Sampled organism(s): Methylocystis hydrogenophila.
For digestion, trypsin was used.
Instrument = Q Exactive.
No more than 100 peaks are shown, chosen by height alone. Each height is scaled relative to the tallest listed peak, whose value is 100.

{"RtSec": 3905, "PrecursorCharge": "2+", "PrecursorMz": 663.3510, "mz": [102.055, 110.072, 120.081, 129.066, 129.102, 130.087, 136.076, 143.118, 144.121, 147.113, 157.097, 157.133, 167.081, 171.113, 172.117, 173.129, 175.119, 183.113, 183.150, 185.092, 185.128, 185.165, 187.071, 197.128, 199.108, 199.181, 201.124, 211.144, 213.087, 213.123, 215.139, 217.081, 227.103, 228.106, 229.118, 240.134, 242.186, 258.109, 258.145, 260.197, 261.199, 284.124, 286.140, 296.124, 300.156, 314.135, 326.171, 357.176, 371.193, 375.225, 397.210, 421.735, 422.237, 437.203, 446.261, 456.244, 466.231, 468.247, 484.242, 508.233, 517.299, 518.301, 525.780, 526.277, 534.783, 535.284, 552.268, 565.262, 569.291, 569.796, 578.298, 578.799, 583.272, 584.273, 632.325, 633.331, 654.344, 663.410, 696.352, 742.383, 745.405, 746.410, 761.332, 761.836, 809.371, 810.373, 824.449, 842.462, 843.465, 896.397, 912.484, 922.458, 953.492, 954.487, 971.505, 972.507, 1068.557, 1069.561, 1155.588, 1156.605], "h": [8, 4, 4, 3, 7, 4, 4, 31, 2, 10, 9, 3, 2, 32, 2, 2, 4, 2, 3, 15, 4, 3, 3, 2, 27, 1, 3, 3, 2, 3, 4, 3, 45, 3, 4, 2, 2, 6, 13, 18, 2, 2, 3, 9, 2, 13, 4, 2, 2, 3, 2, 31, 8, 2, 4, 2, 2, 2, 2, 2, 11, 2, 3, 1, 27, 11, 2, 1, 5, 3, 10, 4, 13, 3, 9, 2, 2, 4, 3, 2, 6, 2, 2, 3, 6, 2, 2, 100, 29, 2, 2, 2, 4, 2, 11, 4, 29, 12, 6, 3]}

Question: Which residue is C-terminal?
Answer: K = lysine.

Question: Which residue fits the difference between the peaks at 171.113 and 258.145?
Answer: Peak-to-peak difference 87.032; matches serine (S), residue mass 87.032.

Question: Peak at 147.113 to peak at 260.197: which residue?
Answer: That is a gap of 113.084, so it matches leucine or isoleucine (L/I) (residue mass 113.084).

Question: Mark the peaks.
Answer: y(8) at 842.46; internal PE at 227.10; b(2) at 171.11; a(2) at 143.12; y(8)++ at 421.74; y(8) isotope at 843.47; y(10) at 1068.56; y(10)++ at 534.78; internal PE-CO at 199.11; y(2) at 260.20; internal SP at 185.09; b(3) at 258.15; internal SPE at 314.14; internal PLDAAD at 583.27; y(10) isotope at 1069.56; y(10)++ isotope at 535.28; y(9) at 971.51; y(5) at 517.30; y(11)++ at 578.30; y(1) at 147.11; y(6) at 632.33; internal SP-CO at 157.10; internal SPE-H2O at 296.12; y(8)++ isotope at 422.24; Imm-E at 102.06; y(1)-H2O at 129.10; y(11) at 1155.59; internal DAA at 258.11; y(7) at 745.41; y(11)-H2O++ at 569.29; y(11)++ isotope at 578.80; y(9)-H2O at 953.49; internal PLD at 326.17; y(9) isotope at 972.51; y(1)-NH3 at 130.09; y(4) at 446.26; internal LD at 229.12; y(3) at 375.23; internal LS at 201.12; internal DA at 187.07; internal PL-CO at 183.15; internal PL at 211.14; y(10)-H2O++ at 525.78; y(11)-H2O++ isotope at 569.80; internal PLDAAD isotope at 584.27; internal PE isotope at 228.11; internal LDA at 300.16; b(5)-H2O at 466.23; internal PLDAA at 468.25; internal SP-H2O at 167.08; b(2) isotope at 172.12; y(2) isotope at 261.20; internal LDAA at 371.19; internal PEPLD at 552.27; b(5) at 484.24; y(8)-H2O at 824.45; precursor-H2O++ at 654.34; b(3)-H2O at 240.13; internal PLDA at 397.21; a(5) at 456.24; y(2)-H2O at 242.19; internal LS-H2O at 183.11; y(6) isotope at 633.33; internal LS-CO at 173.13; y(5) isotope at 518.30; y(7) isotope at 746.41; a(2) isotope at 144.12; y(9)-H2O isotope at 954.49; y(10)-H2O++ isotope at 526.28

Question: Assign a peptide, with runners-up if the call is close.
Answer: GLSPEPLDAADLK
Posterior probability: 99%
Also possible: none in contention

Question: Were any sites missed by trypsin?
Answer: Missed sites: 0.

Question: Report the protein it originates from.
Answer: MOSC domain-containing protein (F7D13_13800, A0ABX6EKT4, Methylocystis rosea), residues 13 to 25 (shared; other genes: 1).